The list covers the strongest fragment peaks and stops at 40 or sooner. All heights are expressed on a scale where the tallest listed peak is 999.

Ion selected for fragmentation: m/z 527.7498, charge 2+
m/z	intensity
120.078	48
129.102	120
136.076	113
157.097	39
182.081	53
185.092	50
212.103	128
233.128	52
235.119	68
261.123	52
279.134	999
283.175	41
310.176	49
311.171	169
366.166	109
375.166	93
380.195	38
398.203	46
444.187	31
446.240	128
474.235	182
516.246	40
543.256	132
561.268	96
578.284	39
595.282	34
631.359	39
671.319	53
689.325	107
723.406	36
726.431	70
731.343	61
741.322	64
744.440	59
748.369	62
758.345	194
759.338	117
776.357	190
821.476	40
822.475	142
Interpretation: YPNVSQSPY
Probability: 98%
Mods: none
Elemental formula: C48H67N11O16
Calculated monoisotopic mass: 1053.4767 Da
Cleavages seen: 7 of 8
Protein match: Protein O-GlcNAcase (OGA, O60502)
Species: Homo sapiens
Residues whose order the peaks leave open: Y1-P2
Labelled peaks:
136.076	Imm-Y
157.097	internal SP-CO
182.081	y1
185.092	internal SP
212.103	internal PN
233.128	a2
261.123	b2
279.134	y2
311.171	internal PNV
366.166	y3
375.166	b3
398.203	internal PNVS
446.240	a4
474.235	b4
543.256	b5-H2O
561.268	b5
671.319	b6-H2O
689.325	b6
758.345	b7-H2O
776.357	b7

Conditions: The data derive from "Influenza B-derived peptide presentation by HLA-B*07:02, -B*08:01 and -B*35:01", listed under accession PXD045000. Sample: Homo sapiens. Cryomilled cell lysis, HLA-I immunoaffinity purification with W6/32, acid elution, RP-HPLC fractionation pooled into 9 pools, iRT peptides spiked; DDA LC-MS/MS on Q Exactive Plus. The analysis was done without digesting the sample with a protease.